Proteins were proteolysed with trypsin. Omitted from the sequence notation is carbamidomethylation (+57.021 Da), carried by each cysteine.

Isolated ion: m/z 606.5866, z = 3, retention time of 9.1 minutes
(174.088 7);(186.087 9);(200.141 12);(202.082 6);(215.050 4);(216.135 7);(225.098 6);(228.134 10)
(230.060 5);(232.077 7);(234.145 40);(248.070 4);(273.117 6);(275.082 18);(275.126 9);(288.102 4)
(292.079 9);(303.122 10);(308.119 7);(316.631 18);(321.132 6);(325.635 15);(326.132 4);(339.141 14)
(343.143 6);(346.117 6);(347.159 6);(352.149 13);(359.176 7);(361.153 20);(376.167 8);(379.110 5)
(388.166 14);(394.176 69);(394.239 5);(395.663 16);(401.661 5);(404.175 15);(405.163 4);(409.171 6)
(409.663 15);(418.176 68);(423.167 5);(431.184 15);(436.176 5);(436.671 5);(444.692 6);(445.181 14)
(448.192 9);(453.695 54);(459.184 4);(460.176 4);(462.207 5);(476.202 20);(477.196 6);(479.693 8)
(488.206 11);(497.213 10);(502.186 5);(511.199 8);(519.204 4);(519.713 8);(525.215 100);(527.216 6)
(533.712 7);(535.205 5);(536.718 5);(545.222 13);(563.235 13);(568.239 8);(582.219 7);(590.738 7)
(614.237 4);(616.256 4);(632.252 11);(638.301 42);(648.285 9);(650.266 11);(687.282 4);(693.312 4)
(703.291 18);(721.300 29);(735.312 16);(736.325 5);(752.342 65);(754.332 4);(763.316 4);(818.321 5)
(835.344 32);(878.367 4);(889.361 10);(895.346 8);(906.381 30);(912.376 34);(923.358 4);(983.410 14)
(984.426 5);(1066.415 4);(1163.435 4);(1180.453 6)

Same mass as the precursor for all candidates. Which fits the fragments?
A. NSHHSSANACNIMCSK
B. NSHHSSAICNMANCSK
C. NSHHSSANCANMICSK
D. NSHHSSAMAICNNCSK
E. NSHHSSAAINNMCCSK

Option A. Matched b and y ions per candidate: 23 for A, 10 for B, 19 for C, 11 for D and 10 for E.

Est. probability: 0.99
Peak identities:
a2: 174.088
internal AN: 186.087
internal NI-CO: 200.141
b2: 202.082
y2-H2O: 216.135
internal SH: 225.098
internal NI: 228.134
internal CS-H2O: 230.060
internal AC: 232.077
y2: 234.145
internal CS: 248.070
b5-H2O^2: 273.117
internal CN: 275.082
internal HH: 275.126
internal MC: 292.079
b6-H2O^2: 316.631
b3-H2O: 321.132
b6^2: 325.635
b3: 339.141
internal NAC: 346.117
b7-H2O^2: 352.149
internal NIM: 359.176
b7^2: 361.153
y3-H2O: 376.167
internal MCS: 379.110
internal CNI: 388.166
y3: 394.176
internal IMC: 405.163
b8-H2O^2: 409.171
b8-NH3^2: 409.663
b8^2: 418.176
b9-H2O^2: 444.692
b9-NH3^2: 445.181
b9^2: 453.695
b4: 476.202
internal CNIM: 519.204
y4: 525.215
b10^2: 533.712
b5-H2O: 545.222
b5: 563.235
b11-NH3^2: 582.219
b11^2: 590.738
b6-H2O: 632.252
y5: 638.301
b6: 650.266
b7-H2O: 703.291
b7: 721.300
y6-NH3: 735.312
y6: 752.342
b8-NH3: 818.321
b8: 835.344
b9-NH3: 889.361
y7-NH3: 895.346
b9: 906.381
y7: 912.376
y8: 983.410
b10: 1066.415
b11-NH3: 1163.435
b11: 1180.453